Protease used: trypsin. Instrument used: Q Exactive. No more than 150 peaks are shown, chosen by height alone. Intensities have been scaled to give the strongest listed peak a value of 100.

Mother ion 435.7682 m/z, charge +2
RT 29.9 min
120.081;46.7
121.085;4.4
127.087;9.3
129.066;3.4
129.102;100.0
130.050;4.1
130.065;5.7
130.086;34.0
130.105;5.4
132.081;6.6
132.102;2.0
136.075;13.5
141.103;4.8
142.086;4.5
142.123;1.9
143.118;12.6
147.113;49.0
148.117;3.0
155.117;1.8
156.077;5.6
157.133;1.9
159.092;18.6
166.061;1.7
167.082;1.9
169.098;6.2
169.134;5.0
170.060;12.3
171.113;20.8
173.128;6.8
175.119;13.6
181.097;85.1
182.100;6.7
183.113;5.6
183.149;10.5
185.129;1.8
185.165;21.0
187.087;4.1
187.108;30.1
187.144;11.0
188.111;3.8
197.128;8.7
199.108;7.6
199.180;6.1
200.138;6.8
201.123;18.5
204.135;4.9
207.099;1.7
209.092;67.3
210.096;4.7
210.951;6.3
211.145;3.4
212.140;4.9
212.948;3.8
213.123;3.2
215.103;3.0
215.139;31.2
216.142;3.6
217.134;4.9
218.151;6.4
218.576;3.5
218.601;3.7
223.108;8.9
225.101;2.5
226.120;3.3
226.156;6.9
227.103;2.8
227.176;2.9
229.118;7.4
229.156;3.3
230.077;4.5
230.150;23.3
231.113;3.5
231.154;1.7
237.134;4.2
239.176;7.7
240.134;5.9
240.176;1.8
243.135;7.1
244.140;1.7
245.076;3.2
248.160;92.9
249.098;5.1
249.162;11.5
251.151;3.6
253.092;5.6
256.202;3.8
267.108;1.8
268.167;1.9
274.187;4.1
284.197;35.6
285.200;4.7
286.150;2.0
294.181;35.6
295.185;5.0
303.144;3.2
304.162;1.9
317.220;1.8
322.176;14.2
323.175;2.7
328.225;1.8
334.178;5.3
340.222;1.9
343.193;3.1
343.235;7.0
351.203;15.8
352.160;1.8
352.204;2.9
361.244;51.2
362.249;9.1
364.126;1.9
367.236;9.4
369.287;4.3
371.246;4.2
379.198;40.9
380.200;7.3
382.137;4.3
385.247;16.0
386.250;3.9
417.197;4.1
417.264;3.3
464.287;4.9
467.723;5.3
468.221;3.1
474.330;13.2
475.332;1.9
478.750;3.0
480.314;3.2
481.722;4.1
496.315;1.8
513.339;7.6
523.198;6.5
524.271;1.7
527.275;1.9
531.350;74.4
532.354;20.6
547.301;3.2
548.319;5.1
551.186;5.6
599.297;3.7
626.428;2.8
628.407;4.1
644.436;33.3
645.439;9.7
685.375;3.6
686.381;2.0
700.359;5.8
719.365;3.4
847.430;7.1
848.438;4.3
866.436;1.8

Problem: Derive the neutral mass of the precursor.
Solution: 869.522 Da, found by subtracting 1.00728 from the m/z and multiplying the difference by 2.

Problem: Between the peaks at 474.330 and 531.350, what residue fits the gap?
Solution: For a gap of 57.020, the match is glycine (G), with residue mass 57.021.

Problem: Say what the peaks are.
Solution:
147.113  y1+
248.160  y2+
361.244  y3+
474.330  y4+
531.350  y5+
644.436  y6+
371.246  y7++
227.103  b2+
129.102  y1-H2O+
130.086  y1-NH3+
230.150  y2-H2O+
343.235  y3-H2O+
229.156  y4-NH3++
513.339  y5-H2O+
626.428  y6-H2O+
209.092  b2-H2O+
322.176  b3-H2O+
379.198  b4-H2O+
199.108  a2+
268.167  int. PLG
284.197  int. LGL
328.225  int. LLT
385.247  int. GLLT
148.117  y1+ iso1
210.096  b2-H2O+ iso1
231.154  y2-H2O+ iso1
249.162  y2+ iso1
285.200  int. LGL iso1
362.249  y3+ iso1
380.200  b4-H2O+ iso1
386.250  int. GLLT iso1
475.332  y4+ iso1
532.354  y5+ iso1
645.439  y6+ iso1

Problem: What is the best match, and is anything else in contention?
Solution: EPLGLLTK
Probability: 99%

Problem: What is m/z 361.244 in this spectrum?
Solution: The identity of the m/z 361.244 peak is y3+: the last 3 residues (LTK), charge 1+.